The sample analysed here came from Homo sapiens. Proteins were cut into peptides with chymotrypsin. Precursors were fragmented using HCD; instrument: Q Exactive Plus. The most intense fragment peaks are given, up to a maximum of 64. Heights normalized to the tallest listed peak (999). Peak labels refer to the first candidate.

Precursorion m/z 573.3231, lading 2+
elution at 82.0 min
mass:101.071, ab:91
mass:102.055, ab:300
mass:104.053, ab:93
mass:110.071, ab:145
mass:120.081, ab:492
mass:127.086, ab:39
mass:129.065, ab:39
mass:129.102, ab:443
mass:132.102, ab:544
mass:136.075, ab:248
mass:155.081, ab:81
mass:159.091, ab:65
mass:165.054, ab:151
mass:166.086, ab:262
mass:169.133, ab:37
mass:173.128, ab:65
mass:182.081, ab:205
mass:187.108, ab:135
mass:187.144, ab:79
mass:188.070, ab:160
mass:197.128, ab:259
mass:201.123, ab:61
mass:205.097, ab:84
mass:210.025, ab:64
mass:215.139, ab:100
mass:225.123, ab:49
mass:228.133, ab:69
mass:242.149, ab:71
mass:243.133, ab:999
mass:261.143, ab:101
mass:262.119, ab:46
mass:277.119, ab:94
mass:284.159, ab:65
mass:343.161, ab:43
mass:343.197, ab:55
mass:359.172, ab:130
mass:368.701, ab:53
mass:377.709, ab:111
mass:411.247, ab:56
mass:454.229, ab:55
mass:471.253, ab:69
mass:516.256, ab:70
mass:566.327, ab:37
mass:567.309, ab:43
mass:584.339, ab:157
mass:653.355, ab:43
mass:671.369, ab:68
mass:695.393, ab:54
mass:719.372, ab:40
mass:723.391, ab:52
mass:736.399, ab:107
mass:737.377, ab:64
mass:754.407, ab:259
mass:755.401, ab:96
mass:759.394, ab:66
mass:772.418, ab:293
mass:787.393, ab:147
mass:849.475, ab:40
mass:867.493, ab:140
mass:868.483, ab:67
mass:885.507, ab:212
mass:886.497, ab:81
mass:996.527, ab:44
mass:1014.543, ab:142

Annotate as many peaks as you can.
132.102 y1 +L
261.143 y2 +E
343.197 b3 +KDV
471.253 b4 +Q
584.339 b5 +L
671.369 b6 +S
772.418 b7 +T
885.507 b8 +I
1014.543 b9 +E
243.133 y2-H2O
454.229 b4-NH3
566.327 b5-H2O
567.309 b5-NH3
284.159 b5-NH3 2+
653.355 b6-H2O
754.407 b7-H2O
377.709 b7-H2O 2+
867.493 b8-H2O
868.483 b8-NH3
996.527 b9-H2O
173.128 int LS-CO
187.144 int TI-CO
197.128 int TI-H2O
201.123 int LS
215.139 int TI
228.133 int VQ
242.149 int QL
343.161 int DVQ
101.071 immonium Q
102.055 immonium E

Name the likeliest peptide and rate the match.
1. KDVQLSTIEL	99%

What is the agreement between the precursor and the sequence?
Calculated m/z 573.3243 implies an error of -2.0 ppm.

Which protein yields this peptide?
Acylglycerol kinase, mitochondrial (AGK, Q53H12), residues 304 to 313.

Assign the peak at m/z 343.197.
Identity of m/z 343.197: b3 - the first 3 residues (KDV), charge 1+.